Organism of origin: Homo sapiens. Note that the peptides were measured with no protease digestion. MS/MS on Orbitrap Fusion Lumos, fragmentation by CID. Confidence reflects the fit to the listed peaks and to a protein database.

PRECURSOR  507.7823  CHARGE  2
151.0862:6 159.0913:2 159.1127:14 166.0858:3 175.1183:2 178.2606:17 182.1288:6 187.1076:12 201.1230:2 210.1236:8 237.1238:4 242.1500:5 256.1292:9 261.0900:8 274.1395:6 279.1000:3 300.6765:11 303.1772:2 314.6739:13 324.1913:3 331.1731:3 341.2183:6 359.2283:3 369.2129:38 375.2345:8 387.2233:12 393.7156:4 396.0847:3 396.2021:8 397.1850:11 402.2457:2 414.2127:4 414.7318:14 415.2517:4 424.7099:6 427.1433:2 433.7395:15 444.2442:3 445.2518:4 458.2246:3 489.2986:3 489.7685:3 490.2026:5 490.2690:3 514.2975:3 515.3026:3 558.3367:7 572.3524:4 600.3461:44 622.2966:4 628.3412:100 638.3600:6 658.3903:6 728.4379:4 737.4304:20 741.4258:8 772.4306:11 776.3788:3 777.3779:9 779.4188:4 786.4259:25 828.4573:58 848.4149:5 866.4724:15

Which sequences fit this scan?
{"SVSLPEVQR": "very high"}

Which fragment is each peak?
628.3412 (y5); 828.4573 (y7); 369.2129 (b4-H2O); 414.7318 (y7++); 159.1127 (a2); 314.6739 (y5++); 387.2233 (b4); 187.1076 (b2); 256.1292 (b3-H2O); 741.4258 (y6); 274.1395 (b3); 359.2283 (a4); 402.2457 (y3); 175.1183 (y1); 303.1772 (y2); 201.1230 (internal-SL)

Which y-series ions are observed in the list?
y1, y2, y3, y5, y6 and y7.

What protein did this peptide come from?
Extended synaptotagmin-2 (ESYT2, A0FGR8), residues 859 to 867.

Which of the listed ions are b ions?
b2, b3 and b4.